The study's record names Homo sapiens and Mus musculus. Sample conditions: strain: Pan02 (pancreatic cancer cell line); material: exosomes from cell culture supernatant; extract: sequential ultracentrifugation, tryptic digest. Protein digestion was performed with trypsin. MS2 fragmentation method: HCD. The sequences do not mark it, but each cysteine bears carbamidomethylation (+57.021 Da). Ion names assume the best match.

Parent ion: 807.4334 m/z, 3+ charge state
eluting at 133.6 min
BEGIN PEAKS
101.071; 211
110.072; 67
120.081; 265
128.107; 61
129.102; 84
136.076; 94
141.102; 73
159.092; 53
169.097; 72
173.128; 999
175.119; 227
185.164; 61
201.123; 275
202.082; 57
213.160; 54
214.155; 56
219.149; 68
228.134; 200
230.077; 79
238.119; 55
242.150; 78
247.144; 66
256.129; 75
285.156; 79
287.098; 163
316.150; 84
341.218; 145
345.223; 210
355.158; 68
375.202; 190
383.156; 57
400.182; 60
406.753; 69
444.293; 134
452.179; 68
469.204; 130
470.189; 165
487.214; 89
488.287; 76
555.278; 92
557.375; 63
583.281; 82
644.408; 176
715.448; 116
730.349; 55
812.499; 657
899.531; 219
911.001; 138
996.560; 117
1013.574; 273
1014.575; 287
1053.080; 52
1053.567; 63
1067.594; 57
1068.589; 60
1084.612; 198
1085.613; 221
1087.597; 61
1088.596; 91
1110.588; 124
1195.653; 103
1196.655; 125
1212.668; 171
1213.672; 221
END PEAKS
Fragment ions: no ion series assigned
Rank 1: not identified
Precursor neutral mass: 2419.278 Da